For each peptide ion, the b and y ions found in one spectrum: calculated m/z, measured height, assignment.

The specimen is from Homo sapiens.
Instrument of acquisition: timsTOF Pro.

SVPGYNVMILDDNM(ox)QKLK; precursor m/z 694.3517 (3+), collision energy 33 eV
284.1605[435][b3] 341.1819[912][b4] 870.9366[635][y14 2+] 892.4557[487][y7] 899.4473[999][y15 2+] 997.5079[266][y17 2+] 1304.6191[323][b12]

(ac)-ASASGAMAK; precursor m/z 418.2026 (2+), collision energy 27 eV
218.1499[960][y2] 349.1904[361][y3] 416.1776[999][b5] 420.2275[458][y4] 477.2490[774][y5] 564.2810[490][y6] 635.3181[754][y7] 722.3502[735][y8]

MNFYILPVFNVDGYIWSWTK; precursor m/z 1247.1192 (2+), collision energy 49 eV
393.1591[999][b3] 556.2224[755][b4] 669.3065[599][b5] 707.3511[570][y5] 782.3906[244][b6] 820.4352[651][y6] 978.5117[340][b8] 1040.5200[311][y8]

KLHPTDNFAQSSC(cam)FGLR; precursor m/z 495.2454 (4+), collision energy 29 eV
345.2245[999][y3] 379.2452[270][b3] 403.7114[477][b7 2+] 492.2929[417][y4] 512.7642[586][b9 2+] 620.3094[335][b11 2+] 652.3235[440][y5] 692.3726[669][b6] 739.3556[362][y6] 806.4155[390][b7]
826.3876[486][y7] 953.4839[399][b8] 954.4462[238][y8] 1024.5210[284][b9] 1025.4833[302][y9] 1152.5796[280][b10]